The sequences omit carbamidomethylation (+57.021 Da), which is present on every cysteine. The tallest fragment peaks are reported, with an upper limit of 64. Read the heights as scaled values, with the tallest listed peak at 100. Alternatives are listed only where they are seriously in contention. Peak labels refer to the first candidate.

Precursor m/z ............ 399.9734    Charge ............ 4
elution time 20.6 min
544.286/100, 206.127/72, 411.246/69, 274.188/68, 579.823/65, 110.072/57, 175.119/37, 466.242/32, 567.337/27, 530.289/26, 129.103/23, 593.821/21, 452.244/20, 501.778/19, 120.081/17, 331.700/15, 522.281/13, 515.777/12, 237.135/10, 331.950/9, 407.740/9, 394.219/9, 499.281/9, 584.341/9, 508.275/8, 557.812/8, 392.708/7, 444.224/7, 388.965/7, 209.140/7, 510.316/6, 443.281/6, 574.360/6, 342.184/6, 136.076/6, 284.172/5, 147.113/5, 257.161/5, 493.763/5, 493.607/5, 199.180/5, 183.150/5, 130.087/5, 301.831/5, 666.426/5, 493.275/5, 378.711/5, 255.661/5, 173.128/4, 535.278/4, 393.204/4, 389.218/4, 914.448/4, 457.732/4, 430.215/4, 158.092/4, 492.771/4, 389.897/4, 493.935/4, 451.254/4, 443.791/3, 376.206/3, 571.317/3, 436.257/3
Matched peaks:
110.072 → imm H
120.081 → imm F
158.092 → y1-NH3
175.119 → y1
206.127 → y3^2+
209.140 → internal VH-CO
237.135 → internal VH
255.661 → y4^2+
257.161 → y2-NH3
274.188 → y2
284.172 → y5^2+
331.700 → y11^4+
331.950 → y11^4+ 13C
342.184 → b6^2+
389.897 → y10^3+
392.708 → b7^2+
394.219 → y3-NH3
411.246 → y3
457.732 → b8-NH3^2+
466.242 → b8^2+
499.281 → y13^3+
510.316 → y4
515.777 → b9^2+
535.278 → b10-H2O^2+
544.286 → b10^2+
567.337 → y5
584.341 → y10^2+
593.821 → b11^2+
914.448 → b8-NH3
First choice: TGDRPRTFVGVHVR - confident, 99%
Modifications: none; Elemental formula: C69H113N25O19; Theoretical neutral mass: 1595.8645 Da; Matched intensity: 67%; Order not fixed by the main ion series: G2-D3, P5-R6

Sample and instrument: The sample: run type: standard. Fragmentation: HCD. Sample: chemically synthesised peptides.